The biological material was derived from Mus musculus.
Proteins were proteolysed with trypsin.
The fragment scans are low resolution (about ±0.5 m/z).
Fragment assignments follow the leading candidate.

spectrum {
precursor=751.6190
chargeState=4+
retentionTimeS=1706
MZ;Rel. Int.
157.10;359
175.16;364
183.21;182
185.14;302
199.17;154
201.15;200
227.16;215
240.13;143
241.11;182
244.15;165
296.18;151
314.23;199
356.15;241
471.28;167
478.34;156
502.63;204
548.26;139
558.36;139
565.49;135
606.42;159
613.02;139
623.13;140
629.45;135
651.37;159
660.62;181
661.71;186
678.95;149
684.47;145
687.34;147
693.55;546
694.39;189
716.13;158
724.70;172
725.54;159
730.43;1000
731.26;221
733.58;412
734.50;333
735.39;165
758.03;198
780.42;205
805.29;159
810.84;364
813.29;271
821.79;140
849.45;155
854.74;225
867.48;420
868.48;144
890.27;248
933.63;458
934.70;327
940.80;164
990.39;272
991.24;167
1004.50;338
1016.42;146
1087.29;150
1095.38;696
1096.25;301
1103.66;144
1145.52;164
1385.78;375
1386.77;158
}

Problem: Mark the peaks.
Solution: 175.16 = y1, 780.42 = y6, 867.48 = y7, 1004.50 = y8, 1103.66 = y9, 1385.78 = y12, 693.55 = y12++, 821.79 = y14++, 890.27 = y15++, 933.63 = y16++, 990.39 = y17++, 660.62 = y17+++, 1095.38 = y19++, 730.43 = y19+++, 854.74 = y22+++, 940.80 = y24+++, 185.14 = b2, 314.23 = b3, 558.36 = b5, 296.18 = b3-H2O, 157.10 = a2, 548.26 = y4-NH3 or y14+++, 849.45 = y7-H2O or b15-H2O++, 868.48 = y7 isotope, 1386.77 = y12 isotope

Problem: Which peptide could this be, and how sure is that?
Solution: SPEEDQEPIISHQKPGKVHSNTFQDR (prob. 99%)

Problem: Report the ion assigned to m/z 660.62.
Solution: For m/z 660.62, the assignment is y17+++: the last 17 residues (ISHQKPGKVHSNTFQDR), charge 3+.

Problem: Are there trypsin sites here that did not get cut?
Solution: The peptide has 1, after K17.

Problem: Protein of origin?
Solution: Elongin-A (Eloa, Q8CB77), residues 195 to 220.